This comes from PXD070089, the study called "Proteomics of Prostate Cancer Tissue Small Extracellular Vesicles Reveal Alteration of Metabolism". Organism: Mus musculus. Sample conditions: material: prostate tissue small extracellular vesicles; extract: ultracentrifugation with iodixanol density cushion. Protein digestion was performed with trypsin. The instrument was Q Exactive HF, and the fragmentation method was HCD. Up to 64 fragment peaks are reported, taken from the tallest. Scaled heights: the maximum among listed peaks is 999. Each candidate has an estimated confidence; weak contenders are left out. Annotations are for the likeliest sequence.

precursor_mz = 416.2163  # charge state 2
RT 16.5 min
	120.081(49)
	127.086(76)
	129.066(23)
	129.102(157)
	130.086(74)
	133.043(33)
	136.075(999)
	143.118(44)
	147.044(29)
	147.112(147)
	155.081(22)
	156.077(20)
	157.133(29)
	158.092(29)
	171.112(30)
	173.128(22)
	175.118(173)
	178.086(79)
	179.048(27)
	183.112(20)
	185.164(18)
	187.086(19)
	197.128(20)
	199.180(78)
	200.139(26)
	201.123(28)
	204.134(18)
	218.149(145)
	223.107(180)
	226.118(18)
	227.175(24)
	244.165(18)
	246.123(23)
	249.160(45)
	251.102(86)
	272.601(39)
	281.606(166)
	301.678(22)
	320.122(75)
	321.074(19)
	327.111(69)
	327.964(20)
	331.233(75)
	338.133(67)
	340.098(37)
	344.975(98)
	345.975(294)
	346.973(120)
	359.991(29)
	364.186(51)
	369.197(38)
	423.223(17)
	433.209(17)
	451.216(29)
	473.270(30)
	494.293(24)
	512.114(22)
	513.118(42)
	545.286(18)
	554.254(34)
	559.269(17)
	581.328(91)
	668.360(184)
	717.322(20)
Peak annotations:
- 147.112: y1
- 218.149: y2
- 331.233: y3
- 494.293: y4
- 581.328: y5
- 668.360: y6
- 251.102: b2
- 338.133: b3
- 129.102: y1-H2O
- 130.086: y1-NH3
- 200.139: y2-H2O
- 201.123: y2-NH3
- 320.122: b3-H2O
- 223.107: a2
- 364.186: SYL internal
- 451.216: SSYL internal
- 136.075: Y immonium
Best candidate: YSSYLAK - 99%
Mods: none | Chemical formula: C39H58N8O12 | Calculated monoisotopic mass: 830.4174 Da | Precursor mass error: +0.8 ppm | Matched intensity: 53% | Cleavages seen: 6 of 6 | Protein match: Troponin T, fast skeletal muscle (Tnnt3, Q9QZ47) | Position in protein: 168-174 | Observed mass: 830.418 Da | Specificity: one end was not made by the enzyme